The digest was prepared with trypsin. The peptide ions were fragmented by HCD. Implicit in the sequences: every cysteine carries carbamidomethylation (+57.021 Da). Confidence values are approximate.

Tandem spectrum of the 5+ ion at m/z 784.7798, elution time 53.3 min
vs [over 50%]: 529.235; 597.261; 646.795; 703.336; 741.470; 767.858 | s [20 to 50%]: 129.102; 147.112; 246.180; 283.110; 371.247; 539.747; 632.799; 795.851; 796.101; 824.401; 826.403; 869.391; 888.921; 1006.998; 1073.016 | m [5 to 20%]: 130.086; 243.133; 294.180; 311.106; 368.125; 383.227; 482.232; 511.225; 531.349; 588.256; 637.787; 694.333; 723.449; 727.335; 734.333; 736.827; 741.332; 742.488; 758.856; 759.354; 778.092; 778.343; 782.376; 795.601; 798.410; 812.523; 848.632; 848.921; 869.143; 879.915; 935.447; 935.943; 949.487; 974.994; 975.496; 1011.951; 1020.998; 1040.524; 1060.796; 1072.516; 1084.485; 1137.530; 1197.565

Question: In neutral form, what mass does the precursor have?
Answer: 3918.863 Da [(m/z − 1.00728) × 5].

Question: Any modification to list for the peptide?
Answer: Yes, it carries oxidation on M25.

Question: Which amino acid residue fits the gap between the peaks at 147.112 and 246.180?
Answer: Spacing 99.068 -> valine (V), residue mass 99.068.

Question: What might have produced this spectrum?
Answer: EQRDPTVHDDVLELEMDELNRHECM[Oxidation]APLTALVK
Estimated confidence: 0.98

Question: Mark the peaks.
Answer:
ion	m/z
y(1)-H2O	129.102
y(1)-NH3	130.086
y(1)	147.112
internal LE	243.133
y(2)	246.180
y(7)++	371.247
internal APLT	383.227
b(8)++	482.232
b(4)-H2O	511.225
b(4)	529.235
y(5)	531.349
b(9)++	539.747
b(10)-H2O++	588.256
b(10)++	597.261
b(11)-H2O++	637.787
b(11)++	646.795
b(12)-H2O++	694.333
b(12)++	703.336
b(6)	727.335
b(13)-H2O++	758.856
b(13)-H2O++ 13C	759.354
b(13)++	767.858
a(7)	798.410
y(8)	812.523
b(14)++	824.401
b(7)	826.403
b(15)-H2O++	879.915
b(15)++	888.921
y(16)++	949.487
y(17)-CH4SO++	974.994
y(17)-CH4SO++ 13C	975.496
y(17)++	1006.998
b(17)++	1011.951
y(18)-CH4SO++	1040.524
y(18)++	1072.516
y(18)++ 13C	1073.016